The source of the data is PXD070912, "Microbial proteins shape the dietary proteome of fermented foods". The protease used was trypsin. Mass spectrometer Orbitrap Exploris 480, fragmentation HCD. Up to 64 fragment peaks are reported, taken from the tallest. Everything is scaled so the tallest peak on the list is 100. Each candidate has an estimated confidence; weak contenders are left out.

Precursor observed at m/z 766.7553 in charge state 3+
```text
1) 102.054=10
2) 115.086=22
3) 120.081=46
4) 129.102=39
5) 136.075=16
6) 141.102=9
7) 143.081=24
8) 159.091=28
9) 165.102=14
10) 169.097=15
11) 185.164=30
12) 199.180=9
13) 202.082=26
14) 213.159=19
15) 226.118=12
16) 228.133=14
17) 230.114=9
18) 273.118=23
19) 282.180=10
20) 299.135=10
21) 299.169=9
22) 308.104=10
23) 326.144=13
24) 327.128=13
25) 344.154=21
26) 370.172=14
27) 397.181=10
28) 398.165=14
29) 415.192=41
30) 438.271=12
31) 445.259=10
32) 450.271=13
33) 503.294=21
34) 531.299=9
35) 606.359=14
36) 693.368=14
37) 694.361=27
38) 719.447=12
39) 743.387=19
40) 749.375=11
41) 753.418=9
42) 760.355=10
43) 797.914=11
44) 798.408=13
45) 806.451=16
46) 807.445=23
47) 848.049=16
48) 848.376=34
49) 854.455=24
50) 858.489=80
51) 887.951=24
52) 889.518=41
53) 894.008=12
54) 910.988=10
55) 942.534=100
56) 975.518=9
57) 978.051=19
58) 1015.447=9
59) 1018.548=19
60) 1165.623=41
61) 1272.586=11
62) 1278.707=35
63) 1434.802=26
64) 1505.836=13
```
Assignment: AASNAPAPLAGVIFEPFQELKK, very high, 99%
Modifications: none
Elemental formula: C107H168N26O30
Precursor error: +0.9 ppm
Intensity explained: 66%
Backbone bonds with an ion: 12 of 21
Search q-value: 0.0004
Precursor neutral mass: 2297.244 Da
Residues the ladder does not order: P8-L9, G11-V12, P16-K22
Marked peaks: y7 (889.52), y7++ (445.26), y8 (1018.55), y9 (1165.62), y10 (1278.71), y12 (1434.80), y13 (1505.84), y13++ (753.42), y15++ (858.49), y16++ (894.01), y17++ (942.53), y18++ (978.05), b2 (143.08), b3 (230.11), b4 (344.15), b5 (415.19), y1-H2O (129.10), b4-H2O (326.14), b4-NH3 (327.13), b5-H2O (397.18), b5-NH3 (398.17), a2 (115.09), internal AP-CO (141.10), internal AP (169.10), internal VI-CO (185.16), internal SN (202.08), internal VI (213.16), internal AGV (228.13), internal ASN (273.12), internal APL (282.18), internal SNAP (370.17), internal PLAGV (438.27), internal PAPLA (450.27), imm E (102.05), imm F (120.08)